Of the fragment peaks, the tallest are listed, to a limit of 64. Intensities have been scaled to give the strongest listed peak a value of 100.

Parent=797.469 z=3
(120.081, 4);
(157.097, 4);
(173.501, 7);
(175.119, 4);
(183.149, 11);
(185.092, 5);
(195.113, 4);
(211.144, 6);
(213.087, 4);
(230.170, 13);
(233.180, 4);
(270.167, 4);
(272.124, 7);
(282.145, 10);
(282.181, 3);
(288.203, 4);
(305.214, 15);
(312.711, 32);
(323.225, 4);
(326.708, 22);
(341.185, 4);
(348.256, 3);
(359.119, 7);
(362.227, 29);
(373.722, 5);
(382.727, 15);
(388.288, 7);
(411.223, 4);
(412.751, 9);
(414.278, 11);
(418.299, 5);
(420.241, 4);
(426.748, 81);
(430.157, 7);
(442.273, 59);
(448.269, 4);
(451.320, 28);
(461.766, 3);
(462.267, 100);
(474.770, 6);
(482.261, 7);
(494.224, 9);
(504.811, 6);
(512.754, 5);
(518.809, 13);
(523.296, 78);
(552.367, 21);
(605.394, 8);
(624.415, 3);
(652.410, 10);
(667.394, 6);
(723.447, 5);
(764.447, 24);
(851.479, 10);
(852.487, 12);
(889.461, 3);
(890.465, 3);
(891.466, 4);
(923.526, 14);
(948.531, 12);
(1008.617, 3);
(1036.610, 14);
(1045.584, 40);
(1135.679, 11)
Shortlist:
1. (tmtpro)-HPLAEALVPIPPSPDTK(tmtpro) [0.99]
Elemental formula: C98[13C]14H182N22[15N]4O30
Intensity explained: 83%
Protein: Serine/threonine-protein kinase STK11 (Stk11, D4AE59)
Species: Rattus norvegicus
Observed mass: 2389.385 Da
Order not fixed by the main ion series: P9-I10
Peak identities: internal-PS-28 157.097, internal-PL-28 183.149, internal-PS 185.092, internal-PP 195.113, internal-PL 211.144, internal-PD 213.087, b2^2+ 270.167, internal-AEA 272.124, internal-PPS 282.145, internal-PLA 282.181, intact tag 305.214, b3^2+ 326.708, b4^2+ 362.227, y4-18^2+ 373.722, y4^2+ 382.727, internal-PLAE 411.223, a1 414.278, b5^2+ 426.748, b1 442.273, y1 451.320, b6^2+ 462.267, y6^2+ 474.770, internal-PLAEA 482.261, internal-PPSPD 494.224, b7^2+ 518.809, y7^2+ 523.296, y2 552.367, a3 624.415, b3 652.410, y3 667.394, b4 723.447, y4 764.447, y5 851.479, b5 852.487, b6 923.526, y6 948.531, a7 1008.617, b7 1036.610, y7 1045.584, b8 1135.679

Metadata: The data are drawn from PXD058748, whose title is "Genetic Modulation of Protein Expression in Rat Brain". Sample species: Rattus norvegicus. Enzyme: trypsin. Tandem mass spectra were obtained on Orbitrap Fusion by means of HCD fragmentation.